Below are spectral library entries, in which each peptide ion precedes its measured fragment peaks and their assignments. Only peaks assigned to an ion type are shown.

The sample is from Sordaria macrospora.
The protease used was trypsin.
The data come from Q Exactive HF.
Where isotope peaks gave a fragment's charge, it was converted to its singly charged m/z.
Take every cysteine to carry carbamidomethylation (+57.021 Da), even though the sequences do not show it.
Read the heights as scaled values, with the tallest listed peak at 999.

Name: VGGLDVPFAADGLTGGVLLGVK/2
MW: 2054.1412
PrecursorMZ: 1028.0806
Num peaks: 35
187.108 13 int(DV-CO)
214.119 34 b3
215.103 14 int(DV)
217.134 25 int(PF-CO)
228.134 24 int(GGL)
229.118 14 int(LD)
245.129 32 int(PF)
286.140 41 int(GLD)
299.208 41 a4
303.203 35 y3
316.165 36 int(PFA)
327.203 18 b4
343.161 126 int(GGLD)
414.235 89 a5
416.288 26 y4
424.218 98 b5-H2O
442.229 232 b5
502.230 45 int(PFAAD)
513.306 90 a6
523.286 20 b6-H2O
529.370 46 y5
541.299 62 b6
685.463 13 y7
742.487 61 y8
807.459 14 y17^2
843.537 75 y9
1013.638 150 y11
1128.664 83 y12
1199.701 119 y13
1270.737 104 y14
1417.812 46 y15
1496.855 21 y16-H2O
1514.856 999 y16
1613.937 16 y17
1728.952 24 y18
Assignment confidence: 99%

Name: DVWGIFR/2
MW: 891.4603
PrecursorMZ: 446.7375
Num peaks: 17
72.081 149 imm(V)
86.097 109 imm(L/I)
88.040 19 a1
120.081 94 imm(F)
143.118 20 int(GI-CO)
158.092 14 y1-NH3
159.092 594 imm(W)
171.113 13 int(GI)
175.119 137 y1
187.108 999 a2
215.102 97 b2
244.108 45 int(WG)
322.188 109 y2
435.270 65 y3
492.293 772 y4
661.345 779 y5-NH3
678.373 826 y5
Assignment confidence: 99%

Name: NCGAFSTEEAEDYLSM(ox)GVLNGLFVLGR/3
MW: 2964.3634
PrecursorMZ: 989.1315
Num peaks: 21
232.140 486 y2
275.080 245 b2
292.096 140 int(SM(ox)G)
304.131 101 int(M(ox)GV)
332.102 327 b3
345.224 646 y3
403.142 354 b4
444.294 386 y4
550.210 250 b5
591.367 486 y5
704.443 114 y6
761.469 857 y7
875.516 999 y8
996.359 269 b9
1067.419 133 b10
1087.646 246 y10
1144.692 715 y11
1196.432 110 b11
1291.696 131 y12
1311.472 644 b12
1378.758 402 y13
Assignment confidence: 99%

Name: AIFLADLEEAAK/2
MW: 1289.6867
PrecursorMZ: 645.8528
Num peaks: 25
102.055 65 imm(E)
120.081 999 imm(F)
129.102 246 y1-H2O
130.086 112 y1-NH3
147.112 191 y1
157.134 797 a2
185.128 560 b2
201.124 149 y2-NH3
215.139 173 int(LE-CO)
218.150 74 y2
229.118 101 int(DL)
233.165 659 int(IF-CO)
243.134 83 int(LE)
261.159 318 int(IF)
289.187 146 y3
300.155 64 int(LAD)
332.197 424 b3
418.231 120 y4
429.201 60 int(ADLE)
547.272 93 y5
660.355 188 y6
775.383 322 y7
846.421 963 y8
959.505 430 y9
1106.571 575 y10
Assignment confidence: 99%

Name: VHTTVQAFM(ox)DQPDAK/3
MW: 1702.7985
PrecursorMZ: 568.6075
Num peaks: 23
120.081 999 imm(F)
129.102 524 y1-H2O
130.086 108 y1-NH3
147.112 139 y1
201.124 79 y2-NH3
209.139 320 a2
218.150 372 y2
237.134 333 b2
315.165 110 y3-H2O
338.181 78 b3
369.204 86 b7^2
430.233 602 y4
439.229 97 b4
520.284 134 b5-H2O
538.296 130 b5
541.263 112 y5-NH3
558.295 71 y5
666.357 122 b6
673.313 138 y6
719.376 81 b7-H2O
737.386 221 b7
756.348 107 y7-CH4SO
820.352 304 y7
Assignment confidence: 99%